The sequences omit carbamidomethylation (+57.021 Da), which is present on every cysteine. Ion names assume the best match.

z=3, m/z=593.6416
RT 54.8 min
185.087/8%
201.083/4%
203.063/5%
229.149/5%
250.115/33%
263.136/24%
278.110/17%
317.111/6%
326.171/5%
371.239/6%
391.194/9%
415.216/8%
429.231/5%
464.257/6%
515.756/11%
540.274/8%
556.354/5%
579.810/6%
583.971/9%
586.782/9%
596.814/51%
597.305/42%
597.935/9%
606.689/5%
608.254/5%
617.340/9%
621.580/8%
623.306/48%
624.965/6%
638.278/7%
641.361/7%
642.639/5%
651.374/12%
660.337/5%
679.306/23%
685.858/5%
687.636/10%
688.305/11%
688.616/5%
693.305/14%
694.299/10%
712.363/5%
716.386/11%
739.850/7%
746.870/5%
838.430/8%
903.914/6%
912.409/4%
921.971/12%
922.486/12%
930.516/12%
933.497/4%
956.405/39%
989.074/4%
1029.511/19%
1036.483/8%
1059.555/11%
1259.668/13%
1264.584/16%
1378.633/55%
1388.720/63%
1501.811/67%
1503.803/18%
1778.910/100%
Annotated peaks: y3 +PVR (371.239), y5 +GK (556.354), y6 +C (716.386), y8 +TL (930.516), y9 +E (1059.555), y10^2+ +V (579.810), y11 +T (1259.668), y12 +E (1388.720), y13 +I (1501.811), b2 +NY (278.110), b3 +I (391.194), y12-18^2+ (685.858), a2 (250.115), precursor (1778.910)
First choice: NYIETVETLCGKPVR 99%
PTMs: only the fixed ones
Formula: C77H127N21O25S
Calculated mass: 1777.9033 Da
Matched intensity: 36%
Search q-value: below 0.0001
Measured neutral mass: 1777.903 Da
Order taken from the database: N1-Y2, T8-L9, G11-K12, P13-R15

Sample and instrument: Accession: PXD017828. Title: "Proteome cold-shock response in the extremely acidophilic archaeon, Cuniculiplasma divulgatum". The sample was obtained from Cuniculiplasma divulgatum. Conditions of this sample: strain: S5 (JCM 30642T); material: cells; medium: modified DSMZ medium 88. Proteolysis: trypsin.